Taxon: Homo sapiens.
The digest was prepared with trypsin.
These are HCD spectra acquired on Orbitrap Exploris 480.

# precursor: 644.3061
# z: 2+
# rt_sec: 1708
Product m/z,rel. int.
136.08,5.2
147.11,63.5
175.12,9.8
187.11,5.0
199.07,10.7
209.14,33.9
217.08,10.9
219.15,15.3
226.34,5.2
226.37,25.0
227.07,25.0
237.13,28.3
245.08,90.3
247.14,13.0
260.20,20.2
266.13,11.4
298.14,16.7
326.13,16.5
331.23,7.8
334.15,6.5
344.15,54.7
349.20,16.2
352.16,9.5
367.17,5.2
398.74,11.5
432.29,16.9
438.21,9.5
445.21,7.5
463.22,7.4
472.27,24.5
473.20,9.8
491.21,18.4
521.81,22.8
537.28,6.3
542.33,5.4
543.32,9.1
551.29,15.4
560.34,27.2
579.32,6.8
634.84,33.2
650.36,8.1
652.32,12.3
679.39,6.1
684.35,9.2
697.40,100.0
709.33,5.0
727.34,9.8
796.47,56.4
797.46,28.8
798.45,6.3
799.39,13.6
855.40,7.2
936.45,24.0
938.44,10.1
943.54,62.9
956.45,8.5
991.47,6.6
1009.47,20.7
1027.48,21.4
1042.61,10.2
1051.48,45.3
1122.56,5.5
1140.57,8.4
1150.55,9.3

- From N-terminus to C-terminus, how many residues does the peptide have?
  It contains 10 residues.

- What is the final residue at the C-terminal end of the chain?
  Arginine (R).

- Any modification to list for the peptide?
  Yes, report carbamidomethylation on C9.

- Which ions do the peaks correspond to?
  175.12 is y1 +R; 652.32 is y5; 799.39 is y6 +F; 936.45 is y7 +H; 1051.48 is y8 +D; 1150.55 is y9 +V; 237.13 is b2 +HV; 352.16 is b3 +D; 334.15 is b3-H2O; 209.14 is a2

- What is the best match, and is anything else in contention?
  HVDHFGFIC(+57.02)R - firm, 99%

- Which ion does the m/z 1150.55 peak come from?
  m/z 1150.55 is assigned as y9, that is, the last 9 residues (VDHFGFICR), charge 1+.